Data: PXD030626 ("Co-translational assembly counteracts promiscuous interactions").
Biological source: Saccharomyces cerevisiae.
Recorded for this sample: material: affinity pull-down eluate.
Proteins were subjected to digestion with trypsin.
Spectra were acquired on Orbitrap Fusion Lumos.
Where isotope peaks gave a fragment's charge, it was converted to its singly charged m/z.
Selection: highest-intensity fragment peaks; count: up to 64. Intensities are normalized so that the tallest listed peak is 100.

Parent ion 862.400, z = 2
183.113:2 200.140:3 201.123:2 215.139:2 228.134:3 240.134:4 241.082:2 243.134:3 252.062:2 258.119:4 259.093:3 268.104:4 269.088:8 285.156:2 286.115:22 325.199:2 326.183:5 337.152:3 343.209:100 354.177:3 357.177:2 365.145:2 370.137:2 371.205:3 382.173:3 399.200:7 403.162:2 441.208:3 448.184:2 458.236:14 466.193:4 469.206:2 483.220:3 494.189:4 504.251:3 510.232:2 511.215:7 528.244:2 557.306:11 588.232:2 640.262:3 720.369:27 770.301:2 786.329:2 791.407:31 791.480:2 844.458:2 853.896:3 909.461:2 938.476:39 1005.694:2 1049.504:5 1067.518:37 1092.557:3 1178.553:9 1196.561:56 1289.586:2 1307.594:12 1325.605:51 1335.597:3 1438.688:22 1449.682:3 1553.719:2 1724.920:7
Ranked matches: {"NGNLEEEFAYVDPAR": "confident"}
Modifications: none | Protein: Mediator of RNA polymerase II transcription subunit 6 (MED6, P38782) | Protein positions: 76-90 | Neutral mass: 1722.785 Da
Peak labels: [(343.209, "y3"), (1196.561, "y10"), (1325.605, "y11"), (938.476, "y8"), (1067.518, "y9"), (791.407, "y7"), (720.369, "y6"), (286.115, "b3"), (1438.688, "y12"), (458.236, "y4"), (1307.594, "y11-H2O"), (557.306, "y5"), (1178.553, "y10-H2O"), (269.088, "b3-NH3"), (399.200, "b4"), (511.215, "b5-NH3"), (1049.504, "y9-H2O"), (326.183, "y3-NH3"), (258.119, "a3"), (268.104, "b3-H2O"), (200.140, "int NL-CO"), (371.205, "a4"), (259.093, "int EE"), (640.262, "b6-NH3"), (441.208, "y4-NH3"), (228.134, "int NL"), (382.173, "b4-NH3"), (243.134, "int LE"), (853.896, "precursor-NH3^2"), (510.232, "b5-H2O"), (241.082, "int EE-H2O"), (285.156, "int GNL"), (215.139, "int LE-CO"), (786.329, "b7"), (528.244, "b5"), (325.199, "y3-H2O"), (357.177, "int NLE")]